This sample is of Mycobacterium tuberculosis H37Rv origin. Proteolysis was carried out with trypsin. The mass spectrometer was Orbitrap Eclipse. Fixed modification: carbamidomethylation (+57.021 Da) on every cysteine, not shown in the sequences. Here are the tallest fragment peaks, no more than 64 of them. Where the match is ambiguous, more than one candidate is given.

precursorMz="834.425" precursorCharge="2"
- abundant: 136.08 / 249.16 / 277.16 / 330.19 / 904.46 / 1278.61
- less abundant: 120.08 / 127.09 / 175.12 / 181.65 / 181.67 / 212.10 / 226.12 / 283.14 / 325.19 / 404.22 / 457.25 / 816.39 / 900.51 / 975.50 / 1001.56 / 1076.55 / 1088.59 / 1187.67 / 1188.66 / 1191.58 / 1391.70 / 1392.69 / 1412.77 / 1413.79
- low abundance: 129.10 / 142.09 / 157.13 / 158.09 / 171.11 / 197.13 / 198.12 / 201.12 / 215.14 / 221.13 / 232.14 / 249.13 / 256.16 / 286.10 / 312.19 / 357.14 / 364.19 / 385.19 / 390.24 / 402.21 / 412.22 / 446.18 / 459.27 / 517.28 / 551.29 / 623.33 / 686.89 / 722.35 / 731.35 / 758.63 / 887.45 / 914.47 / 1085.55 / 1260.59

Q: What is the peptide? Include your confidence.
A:
- LYISDTAAPNAFATGR - near certain, 99%

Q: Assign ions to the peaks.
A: imm. F = 120.08, imm. Y = 136.08, y1-NH3 = 158.09, y1 = 175.12, int. IS = 201.12, int. PN = 212.10, y2 = 232.14, a2 = 249.16, b2 = 277.16, int. APN = 283.14, b3 = 390.24, y4 = 404.22, b4-H2O = 459.27, y5 = 551.29, y8-NH3 = 816.39, y9 = 904.46, b9-H2O = 914.47, y10 = 975.50, y11 = 1076.55, y12 = 1191.58, y13-H2O = 1260.59, y13 = 1278.61, y14 = 1391.70, y14 iso1 = 1392.69

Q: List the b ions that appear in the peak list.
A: b2 and b3.

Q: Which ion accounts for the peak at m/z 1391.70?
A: m/z 1391.70 is y14: the last 14 residues (ISDTAAPNAFATGR), charge 1+.

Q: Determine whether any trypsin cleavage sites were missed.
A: Zero missed sites.

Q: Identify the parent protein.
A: Protease HtpX homolog (htpX, P9WHS5), residues 92 to 107.